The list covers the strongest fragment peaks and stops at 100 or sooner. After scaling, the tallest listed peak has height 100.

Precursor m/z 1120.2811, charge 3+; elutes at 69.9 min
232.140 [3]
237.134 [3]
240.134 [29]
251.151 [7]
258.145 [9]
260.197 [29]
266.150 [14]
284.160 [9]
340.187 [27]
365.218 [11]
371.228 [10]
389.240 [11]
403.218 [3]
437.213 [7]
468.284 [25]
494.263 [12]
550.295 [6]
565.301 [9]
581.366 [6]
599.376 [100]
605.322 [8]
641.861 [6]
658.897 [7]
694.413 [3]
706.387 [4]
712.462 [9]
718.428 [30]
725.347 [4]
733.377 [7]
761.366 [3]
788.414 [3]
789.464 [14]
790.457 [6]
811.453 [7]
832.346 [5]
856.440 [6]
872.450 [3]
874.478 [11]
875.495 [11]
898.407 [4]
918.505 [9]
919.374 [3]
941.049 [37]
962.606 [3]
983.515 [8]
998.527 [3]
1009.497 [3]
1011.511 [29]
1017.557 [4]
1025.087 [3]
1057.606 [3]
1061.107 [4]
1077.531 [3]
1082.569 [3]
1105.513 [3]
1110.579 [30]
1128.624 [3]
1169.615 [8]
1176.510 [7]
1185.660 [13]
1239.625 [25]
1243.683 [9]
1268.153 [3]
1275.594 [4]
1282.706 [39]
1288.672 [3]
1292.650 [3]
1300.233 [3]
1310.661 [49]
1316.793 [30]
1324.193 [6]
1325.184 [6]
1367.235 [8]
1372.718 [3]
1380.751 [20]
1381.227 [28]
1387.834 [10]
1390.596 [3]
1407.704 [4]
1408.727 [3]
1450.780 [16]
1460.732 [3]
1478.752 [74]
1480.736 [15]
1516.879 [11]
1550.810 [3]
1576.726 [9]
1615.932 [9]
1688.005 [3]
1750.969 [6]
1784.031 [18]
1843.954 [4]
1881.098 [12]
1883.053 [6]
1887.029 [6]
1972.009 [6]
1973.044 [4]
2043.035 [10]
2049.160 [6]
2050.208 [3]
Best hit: STLTSDGVLHVEAPAPPAVEAPKEHLIPIEKL [0.99]
PTMs: none
Formula: C152H248N38O47
Theoretical neutral mass: 3357.8184 Da
Precursor mass error: +0.9 ppm
Bond coverage: 18 of 31
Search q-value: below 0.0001
Source protein: SHSP domain-containing protein (DPMN_089062, A0A9D4KV85)
Species: Dreissena polymorpha
Residues whose order the peaks leave open: S1-T4, S5-V8, L9-H10, P17-A18, P22-E24, H25-L26, P28-I29, K31-L32
Ion assignments: 260.197 = y2, 389.240 = y3, 599.376 = y5, 712.462 = y6, 962.606 = y8, 1316.793 = y11, 658.897 = y11++, 1387.834 = y12, 694.413 = y12++, 1516.879 = y13, 1615.932 = y14, 1784.031 = y16, 1881.098 = y17, 941.049 = y17++, 2049.160 = y19, 1025.087 = y19++, 403.218 = b4, 761.366 = b8, 1011.511 = b10, 1110.579 = b11, 1239.625 = b12, 1310.661 = b13, 1407.704 = b14, 1478.752 = b15, 788.414 = b16++, 872.450 = b18++, 1972.009 = b20, 2043.035 = b21, 1324.193 = b26++, 1380.751 = b27++, 371.228 = y3-H2O, 581.366 = y5-H2O, 284.160 = b3-H2O, 856.440 = b9-H2O, 1292.650 = b13-H2O, 1460.732 = b15-H2O, 733.377 = a8, 983.515 = a10, 237.134 = int. HV, 240.134 = int. APA, 251.151 = int. LH, 258.145 = int. KE, 266.150 = int. PAP, 340.187 = int. PIE, 365.218 = int. PPAV, 437.213 = int. HVEA, 468.284 = int. PIEK, 494.263 = int. PPAVE, 565.301 = int. PPAVEA, 718.428 = int. PKEHLI

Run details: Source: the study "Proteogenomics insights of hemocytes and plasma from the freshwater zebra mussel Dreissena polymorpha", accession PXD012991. Taxon: Dreissena polymorpha. Digestion: trypsin. The data come from Q Exactive.